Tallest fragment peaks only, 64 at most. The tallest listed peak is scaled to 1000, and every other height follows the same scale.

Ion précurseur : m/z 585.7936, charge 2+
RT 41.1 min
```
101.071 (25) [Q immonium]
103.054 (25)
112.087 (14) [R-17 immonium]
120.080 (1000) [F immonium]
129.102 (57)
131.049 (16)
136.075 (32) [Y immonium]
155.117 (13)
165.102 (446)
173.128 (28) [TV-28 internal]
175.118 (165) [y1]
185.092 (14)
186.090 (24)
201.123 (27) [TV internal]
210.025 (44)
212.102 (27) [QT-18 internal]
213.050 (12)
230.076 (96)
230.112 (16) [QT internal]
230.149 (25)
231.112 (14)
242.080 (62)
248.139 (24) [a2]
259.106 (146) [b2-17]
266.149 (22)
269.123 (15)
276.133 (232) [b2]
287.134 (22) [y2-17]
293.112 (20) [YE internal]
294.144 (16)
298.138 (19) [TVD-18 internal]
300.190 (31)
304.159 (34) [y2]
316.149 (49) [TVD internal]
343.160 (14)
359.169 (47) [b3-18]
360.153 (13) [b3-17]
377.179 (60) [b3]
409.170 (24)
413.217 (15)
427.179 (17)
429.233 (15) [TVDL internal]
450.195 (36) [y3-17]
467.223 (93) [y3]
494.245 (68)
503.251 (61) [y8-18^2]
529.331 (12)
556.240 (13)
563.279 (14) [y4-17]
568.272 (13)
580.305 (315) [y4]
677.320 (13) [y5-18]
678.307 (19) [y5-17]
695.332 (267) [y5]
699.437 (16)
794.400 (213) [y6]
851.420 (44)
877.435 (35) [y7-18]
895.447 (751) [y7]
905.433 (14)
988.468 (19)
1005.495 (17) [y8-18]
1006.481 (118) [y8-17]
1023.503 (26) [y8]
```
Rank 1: FQTVDLYER
Certainty: 0.99
PTMs: none
Chemical formula: C53H79N13O17
Calculated mass: 1169.5717 Da
Explained intensity: 77%
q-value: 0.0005
Order not shown by the fragments: none

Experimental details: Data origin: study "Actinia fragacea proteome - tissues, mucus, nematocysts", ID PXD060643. The sample is from Actinia fragacea. Sample details: extract: SDT buffer protein extract, trypsin digest. The protein sample was treated with trypsin for digestion. Instrument used: Q Exactive HF.